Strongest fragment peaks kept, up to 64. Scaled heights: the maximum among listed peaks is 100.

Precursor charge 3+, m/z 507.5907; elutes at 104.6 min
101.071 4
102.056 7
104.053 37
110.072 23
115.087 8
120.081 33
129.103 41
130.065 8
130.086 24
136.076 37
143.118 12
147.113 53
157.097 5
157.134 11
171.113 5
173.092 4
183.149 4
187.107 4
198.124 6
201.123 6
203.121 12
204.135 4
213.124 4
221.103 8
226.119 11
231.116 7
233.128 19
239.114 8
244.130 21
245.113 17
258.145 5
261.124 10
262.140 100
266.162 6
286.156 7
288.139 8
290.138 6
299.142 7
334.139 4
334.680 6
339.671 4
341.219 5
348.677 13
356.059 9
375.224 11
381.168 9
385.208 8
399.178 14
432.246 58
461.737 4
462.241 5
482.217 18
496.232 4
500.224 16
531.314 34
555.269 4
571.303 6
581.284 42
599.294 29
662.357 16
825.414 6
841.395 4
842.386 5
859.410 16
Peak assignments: y2 (262.140), y4 (432.246), y1 (147.113), b5-H2O (581.284), y1-H2O (129.103), imm(Y) (136.076), imm(M) (104.053), y5 (531.314), imm(F) (120.081), b5 (599.294), y1-NH3 (130.086), imm(H) (110.072), y2-H2O (244.130), int. PY-CO (233.128), b4-H2O (482.217), y2-NH3 (245.113), y6 (662.357), b7 (859.410), b4 (500.224), b3 (399.178), b6^2 (348.677), int. MV-CO (203.121), int. GI-CO (143.118), y3 (375.224), int. PY (261.124), b3-H2O (381.168), int. HT (239.114), int. VGIN(deam) (385.208), int. HT-H2O (221.103), int. MVG (288.139), int. MV (231.116), int. TV (201.123), y7 (825.414), a5 (571.303), y5^2 (266.162), b7-NH3 (842.386), int. VG (157.097), int. GI (171.113), b6-H2O^2 (339.671), y8^2 (461.737), b7-H2O (841.395)
Best hit: NFHTVPYMVGIN(deam)K
How sure: 99%
Mods: deamidation on N12 | Elemental formula: C70H105N17O19S | Calculated mass: 1519.7493 Da | Mass error: +0.6 ppm | Share of listed intensity explained: 86% | Bond coverage: 10 of 12 | Protein: Liver carboxylesterase 1 (CES1, P23141) | Residues: 340-352 | Protein's organism: Homo sapiens | Residues the ladder does not order: N1-H3

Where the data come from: The biological material was derived from Homo sapiens. Conditions of this sample: method: Q Exactive, LC-MS/MS. Enzymatic digestion was performed using trypsin. Fragmentation was carried out by HCD.